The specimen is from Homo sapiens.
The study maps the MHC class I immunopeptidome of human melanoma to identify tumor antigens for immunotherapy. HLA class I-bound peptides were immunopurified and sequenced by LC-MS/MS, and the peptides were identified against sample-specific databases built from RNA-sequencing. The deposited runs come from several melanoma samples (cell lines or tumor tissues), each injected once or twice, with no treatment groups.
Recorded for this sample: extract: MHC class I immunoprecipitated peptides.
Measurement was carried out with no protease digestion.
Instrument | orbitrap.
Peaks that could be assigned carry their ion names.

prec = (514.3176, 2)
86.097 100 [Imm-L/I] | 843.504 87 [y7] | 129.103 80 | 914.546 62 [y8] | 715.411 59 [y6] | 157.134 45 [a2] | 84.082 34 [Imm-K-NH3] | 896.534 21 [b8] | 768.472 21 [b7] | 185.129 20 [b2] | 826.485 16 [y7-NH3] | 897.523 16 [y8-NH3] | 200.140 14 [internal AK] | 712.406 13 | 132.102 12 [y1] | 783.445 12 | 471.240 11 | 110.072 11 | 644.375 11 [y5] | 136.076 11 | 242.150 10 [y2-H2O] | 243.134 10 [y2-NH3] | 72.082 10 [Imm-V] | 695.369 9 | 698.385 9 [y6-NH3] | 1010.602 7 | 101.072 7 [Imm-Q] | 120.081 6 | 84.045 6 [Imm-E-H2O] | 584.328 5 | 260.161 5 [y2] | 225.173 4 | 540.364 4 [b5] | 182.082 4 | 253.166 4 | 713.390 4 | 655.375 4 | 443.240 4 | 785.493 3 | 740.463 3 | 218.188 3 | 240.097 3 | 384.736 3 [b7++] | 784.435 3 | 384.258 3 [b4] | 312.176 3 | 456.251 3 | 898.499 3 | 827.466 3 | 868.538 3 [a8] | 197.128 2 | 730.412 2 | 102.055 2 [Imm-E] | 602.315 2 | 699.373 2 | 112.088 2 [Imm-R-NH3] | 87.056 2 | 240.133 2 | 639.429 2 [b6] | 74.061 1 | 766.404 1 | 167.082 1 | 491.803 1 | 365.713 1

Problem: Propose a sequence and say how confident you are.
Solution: LAKARVEQL
Match confidence: confident, 99%